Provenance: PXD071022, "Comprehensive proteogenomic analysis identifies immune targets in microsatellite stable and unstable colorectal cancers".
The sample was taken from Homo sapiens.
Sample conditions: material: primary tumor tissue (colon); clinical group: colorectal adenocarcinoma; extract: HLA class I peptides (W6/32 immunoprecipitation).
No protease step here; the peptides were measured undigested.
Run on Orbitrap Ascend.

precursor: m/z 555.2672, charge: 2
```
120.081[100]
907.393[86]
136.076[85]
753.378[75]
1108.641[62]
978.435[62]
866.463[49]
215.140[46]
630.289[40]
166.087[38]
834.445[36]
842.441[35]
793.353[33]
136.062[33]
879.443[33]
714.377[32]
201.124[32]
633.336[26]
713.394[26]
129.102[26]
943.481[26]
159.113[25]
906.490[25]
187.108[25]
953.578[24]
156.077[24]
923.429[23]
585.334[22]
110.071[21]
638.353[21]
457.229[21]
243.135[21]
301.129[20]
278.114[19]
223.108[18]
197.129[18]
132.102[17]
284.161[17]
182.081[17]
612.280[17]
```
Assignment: YHESLYNAL
Reliability: 99%
Calculated monoisotopic mass: 1108.5189 Da | Error: +0.8 ppm | Share of listed intensity explained: 28% | Protein: Serine-protein kinase ATM (ATM, Q13315) | Location: 2124-2132 | Measured neutral mass: 1108.520 Da | Residues the ladder does not order: Y1-H2, E3-L5
Explained peaks: 132.102 is y1, 301.129 is b2, 630.289 is b5, 793.353 is b6, 907.393 is b7, 978.435 is b8, 612.280 is b5-H2O, 110.071 is imm H, 136.076 is imm Y